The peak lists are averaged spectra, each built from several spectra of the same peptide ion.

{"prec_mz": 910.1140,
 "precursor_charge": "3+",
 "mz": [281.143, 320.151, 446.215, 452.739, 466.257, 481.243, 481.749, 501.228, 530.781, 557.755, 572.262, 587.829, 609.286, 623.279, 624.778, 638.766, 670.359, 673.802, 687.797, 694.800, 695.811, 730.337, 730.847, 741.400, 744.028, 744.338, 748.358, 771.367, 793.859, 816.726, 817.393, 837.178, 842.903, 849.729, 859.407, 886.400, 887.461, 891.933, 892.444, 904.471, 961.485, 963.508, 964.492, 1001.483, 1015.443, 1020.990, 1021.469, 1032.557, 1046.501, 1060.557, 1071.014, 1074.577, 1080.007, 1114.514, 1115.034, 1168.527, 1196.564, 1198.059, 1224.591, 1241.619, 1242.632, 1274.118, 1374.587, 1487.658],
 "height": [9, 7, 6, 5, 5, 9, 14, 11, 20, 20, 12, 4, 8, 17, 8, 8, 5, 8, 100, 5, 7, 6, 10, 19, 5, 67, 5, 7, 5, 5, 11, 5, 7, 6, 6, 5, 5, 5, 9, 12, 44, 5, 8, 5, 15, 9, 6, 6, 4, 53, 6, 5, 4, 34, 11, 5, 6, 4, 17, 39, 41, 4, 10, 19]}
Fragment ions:
y(2) +VY	281.143
y(4) +YG	501.228
y(5) +A	572.262
y(8) +TSV	859.407
y(12)	1241.619
b(7)	771.367
b(8) +D	886.400
b(9) +E	1015.443
b(10) +V	1114.514
b(10) 2+	557.755
b(11) 2+ +M	623.279
b(12) +E	1374.587
b(12) 2+	687.797
b(13) +I	1487.658
b(13) 2+	744.338
b(16) 2+ +PVV	891.933
b(23) 2+	1224.591
b(24) 2+ +V	1274.118
y(3)-H2O	320.151
b(19)-NH3 2+	1020.990
b(16) 2+ 13C	892.444
y(12) 13C	1242.632
Putative peptide: AVDKDLEDEVMEIPVVSTSVAYGVY - 99%
Formula: C121H190N26O43S; Calculated monoisotopic mass: 2727.3201 Da; Share of listed intensity explained: 54%; Backbone bonds with an ion: 13 of 24; Order not fixed by the main ion series: A1-E7, P14-V16, T18-V20, Y22-G23

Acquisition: Derived from Zea mays. Fragmentation method: CID.